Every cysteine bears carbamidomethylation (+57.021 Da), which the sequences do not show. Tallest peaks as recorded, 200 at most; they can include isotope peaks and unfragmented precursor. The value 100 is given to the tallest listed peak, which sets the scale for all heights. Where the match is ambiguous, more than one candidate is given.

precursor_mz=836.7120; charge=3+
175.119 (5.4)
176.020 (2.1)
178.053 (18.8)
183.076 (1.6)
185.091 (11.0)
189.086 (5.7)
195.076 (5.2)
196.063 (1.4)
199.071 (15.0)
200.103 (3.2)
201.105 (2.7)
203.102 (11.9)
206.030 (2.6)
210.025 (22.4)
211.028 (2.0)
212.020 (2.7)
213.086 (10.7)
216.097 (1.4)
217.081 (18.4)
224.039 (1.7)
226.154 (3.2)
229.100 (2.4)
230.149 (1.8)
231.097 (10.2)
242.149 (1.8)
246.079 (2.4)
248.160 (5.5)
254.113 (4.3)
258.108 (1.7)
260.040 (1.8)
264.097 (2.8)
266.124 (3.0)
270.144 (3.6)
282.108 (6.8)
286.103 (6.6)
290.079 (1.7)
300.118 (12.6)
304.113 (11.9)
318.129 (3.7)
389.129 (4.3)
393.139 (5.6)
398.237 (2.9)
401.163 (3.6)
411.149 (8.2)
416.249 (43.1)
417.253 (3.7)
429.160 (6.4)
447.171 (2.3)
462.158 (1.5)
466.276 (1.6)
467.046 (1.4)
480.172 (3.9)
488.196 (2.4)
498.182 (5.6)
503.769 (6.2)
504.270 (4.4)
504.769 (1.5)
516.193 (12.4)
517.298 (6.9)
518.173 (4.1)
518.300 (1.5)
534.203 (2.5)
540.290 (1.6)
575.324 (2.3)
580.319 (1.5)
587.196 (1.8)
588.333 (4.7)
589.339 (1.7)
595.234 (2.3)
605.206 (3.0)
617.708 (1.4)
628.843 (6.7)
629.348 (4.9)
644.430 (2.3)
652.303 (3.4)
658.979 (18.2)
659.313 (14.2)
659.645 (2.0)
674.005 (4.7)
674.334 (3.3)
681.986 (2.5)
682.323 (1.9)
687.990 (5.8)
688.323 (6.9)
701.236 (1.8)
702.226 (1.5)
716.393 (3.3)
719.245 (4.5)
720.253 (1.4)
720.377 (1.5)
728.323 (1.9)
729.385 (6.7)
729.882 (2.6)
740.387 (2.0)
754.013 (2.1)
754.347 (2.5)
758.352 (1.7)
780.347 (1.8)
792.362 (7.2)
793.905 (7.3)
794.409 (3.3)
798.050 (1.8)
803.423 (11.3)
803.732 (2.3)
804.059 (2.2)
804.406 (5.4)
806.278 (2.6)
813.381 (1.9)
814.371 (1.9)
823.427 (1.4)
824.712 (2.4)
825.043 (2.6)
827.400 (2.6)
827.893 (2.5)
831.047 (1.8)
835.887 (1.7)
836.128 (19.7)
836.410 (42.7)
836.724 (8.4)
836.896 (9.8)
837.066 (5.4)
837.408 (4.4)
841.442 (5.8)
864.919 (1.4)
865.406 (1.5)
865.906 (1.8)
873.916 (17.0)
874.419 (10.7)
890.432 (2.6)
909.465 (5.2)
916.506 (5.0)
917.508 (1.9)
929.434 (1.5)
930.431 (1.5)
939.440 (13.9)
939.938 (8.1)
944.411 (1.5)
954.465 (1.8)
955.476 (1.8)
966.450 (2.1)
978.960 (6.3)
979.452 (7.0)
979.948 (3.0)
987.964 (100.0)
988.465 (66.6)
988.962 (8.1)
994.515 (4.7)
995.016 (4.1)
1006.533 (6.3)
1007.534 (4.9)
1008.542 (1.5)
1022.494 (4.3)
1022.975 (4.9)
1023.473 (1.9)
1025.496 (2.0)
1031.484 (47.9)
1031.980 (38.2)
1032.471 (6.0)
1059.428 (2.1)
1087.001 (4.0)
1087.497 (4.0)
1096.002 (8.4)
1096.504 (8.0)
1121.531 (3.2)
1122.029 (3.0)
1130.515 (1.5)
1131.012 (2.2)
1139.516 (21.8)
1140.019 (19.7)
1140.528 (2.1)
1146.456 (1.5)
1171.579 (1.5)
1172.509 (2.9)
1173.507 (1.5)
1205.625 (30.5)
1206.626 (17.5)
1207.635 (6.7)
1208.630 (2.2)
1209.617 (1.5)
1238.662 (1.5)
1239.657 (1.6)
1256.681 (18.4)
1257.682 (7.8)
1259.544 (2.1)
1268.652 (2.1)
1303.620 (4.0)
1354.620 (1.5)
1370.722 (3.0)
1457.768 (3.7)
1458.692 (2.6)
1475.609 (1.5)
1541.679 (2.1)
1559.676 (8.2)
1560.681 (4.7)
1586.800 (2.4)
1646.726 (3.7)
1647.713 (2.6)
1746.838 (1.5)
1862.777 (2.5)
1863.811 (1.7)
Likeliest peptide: ETSESPMCESNPKDISQATPATK (99%)
Elemental formula: C101H166N28O42S2
Error: -0.6 ppm
Explained intensity: 60%
Backbone bonds with an ion: 18 of 22
Protein match: G patch domain-containing protein 8 (Gpatch8, A2A6A1)
Position in protein: 499-521
Neutral mass: 2507.114 Da
Fragment ions: internal SP (185.091), internal TS (189.086), internal SE-H2O (199.071), internal QA (200.103), internal PM-CO (201.105), a2 (203.102), b2-H2O (213.086), internal SQ (216.097), internal SE (217.081), internal PK (226.154), internal PM (229.100), y2-H2O (230.149), b2 (231.097), y2 (248.160), internal ATP (270.144), internal SES-H2O (286.103), internal CE (290.079), b3-H2O (300.118), internal SES (304.113), b3 (318.129), internal PMC (389.129), y4-H2O (398.237), internal SESP (401.163), y4 (416.249), y4 M+1 (417.253), b4-H2O (429.160), b4 (447.171), b5-H2O (516.193), y5 (517.298), internal PMCE (518.173), y5 M+1 (518.300), b5 (534.203), y11++ (580.319), y6 (588.333), y6 M+1 (589.339), internal PMCES (605.206), y12++ (628.843), y12++ M+1 (629.348), y7 (716.393), internal PMCESN (719.245), internal PMCESN M+1 (720.253), y14-H2O++ (720.377), y14++ (729.385), y14++ M+1 (729.882), y15++ (793.905), y15++ M+1 (794.409), y8 (803.423), y16-H2O++ (864.919), y16-NH3++ (865.406), y16-NH3++ M+1 (865.906), y16++ (873.916), y16++ M+1 (874.419), y9 (916.506), y9 M+1 (917.508), y17++ (939.440), y17++ M+1 (939.938), y18-H2O++ (978.960), y18-H2O++ M+1 (979.452), y18-H2O++ M+2 (979.948), y18++ (987.964), y18++ M+1 (988.465), y18++ M+2 (988.962), y19-NH3++ (1022.975), y19-NH3++ M+1 (1023.473), y19++ (1031.484), y19++ M+1 (1031.980), y19++ M+2 (1032.471), y20-H2O++ (1087.001), y20-H2O++ M+1 (1087.497), y20++ (1096.002), y20++ M+1 (1096.504), y21-H2O++ (1130.515), y21-H2O++ M+1 (1131.012), y21++ (1139.516), y21++ M+1 (1140.019), y21++ M+2 (1140.528), b22-H2O++ (1172.509), y12-H2O (1238.662), y12-NH3 (1239.657), y12 (1256.681), y12 M+1 (1257.682), y13 (1370.722), y14 (1457.768), y15 (1586.800), y16 (1746.838)

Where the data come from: The sample is from Mus musculus. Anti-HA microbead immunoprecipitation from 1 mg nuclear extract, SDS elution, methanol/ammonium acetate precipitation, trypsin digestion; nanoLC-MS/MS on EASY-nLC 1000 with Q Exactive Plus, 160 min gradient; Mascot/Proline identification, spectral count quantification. Measurements were performed with Q Exactive Plus as the instrument.